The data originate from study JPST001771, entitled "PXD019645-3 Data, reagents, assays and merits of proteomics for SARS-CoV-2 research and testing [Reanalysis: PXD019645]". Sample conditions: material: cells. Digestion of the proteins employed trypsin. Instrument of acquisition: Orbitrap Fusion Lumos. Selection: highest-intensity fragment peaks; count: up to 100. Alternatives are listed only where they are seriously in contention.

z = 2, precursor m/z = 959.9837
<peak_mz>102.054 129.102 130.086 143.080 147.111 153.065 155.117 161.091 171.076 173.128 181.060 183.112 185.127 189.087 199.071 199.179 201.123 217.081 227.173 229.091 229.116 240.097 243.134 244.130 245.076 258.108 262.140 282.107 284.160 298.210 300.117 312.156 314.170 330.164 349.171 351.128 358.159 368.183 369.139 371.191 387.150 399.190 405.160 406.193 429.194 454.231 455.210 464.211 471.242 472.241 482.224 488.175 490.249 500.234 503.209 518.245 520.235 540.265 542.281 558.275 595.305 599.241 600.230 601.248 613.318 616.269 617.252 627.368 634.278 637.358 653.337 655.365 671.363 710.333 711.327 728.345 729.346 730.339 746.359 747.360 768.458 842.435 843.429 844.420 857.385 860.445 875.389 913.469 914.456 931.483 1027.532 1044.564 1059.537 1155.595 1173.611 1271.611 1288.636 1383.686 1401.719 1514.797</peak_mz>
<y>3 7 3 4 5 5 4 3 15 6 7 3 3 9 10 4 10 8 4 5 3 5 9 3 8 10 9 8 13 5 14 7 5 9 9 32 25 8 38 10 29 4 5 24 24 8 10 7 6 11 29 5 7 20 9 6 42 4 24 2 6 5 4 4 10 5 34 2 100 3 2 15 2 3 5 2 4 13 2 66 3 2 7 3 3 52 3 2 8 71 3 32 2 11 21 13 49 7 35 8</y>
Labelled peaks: 102.054 (a1) | 129.102 (y1-H2O) | 130.086 (y1-NH3) | 147.111 (y1) | 173.128 (SL-CO internal) | 183.112 (SL-H2O internal) | 185.127 (LA internal) | 189.087 (a2) | 199.071 (b2-H2O) | 199.179 (LL-CO internal) | 201.123 (SL internal) | 217.081 (b2) | 227.173 (LL internal) | 229.091 (NN internal) | 229.116 (LD internal) | 243.134 (EL internal) | 244.130 (y2-H2O) | 245.076 (DE internal) | 262.140 (y2) | 298.210 (LAL internal) | 300.117 (b3-H2O) | 314.170 (ELA internal) | 349.171 (y3) | 358.159 (LDE internal) | 387.150 (b4-H2O) | 405.160 (b4) | 406.193 (y4) | 429.194 (DELA internal) | 471.242 (LLDE internal) | 490.249 (a5) | 500.234 (b5-H2O) | 503.209 (y5-NH3) | 518.245 (b5) | 520.235 (y5) | 613.318 (b6-H2O) | 616.269 (y6-H2O) | 617.252 (y6-NH3) | 634.278 (y6) | 728.345 (b7-H2O) | 729.346 (y7-H2O) | 730.339 (y7-NH3) | 746.359 (b7) | 747.360 (y7) | 842.435 (y8-H2O) | 857.385 (b8-H2O) | 860.445 (y8) | 913.469 (y9-H2O) | 914.456 (y9-NH3) | 931.483 (y9) | 1027.532 (y10-NH3) | 1044.564 (y10) | 1155.595 (y11-H2O) | 1173.611 (y11) | 1271.611 (y12-NH3) | 1288.636 (y12) | 1401.719 (y13) | 1514.797 (y14)
Top hit: ESTSLLDELALINNGSDK
ID confidence: 0.99
Mods: none; Monoisotopic mass: 1917.9531 Da; Precursor mass error: -0.1 ppm; Stretches of unproven order: E1-S2, T3-S4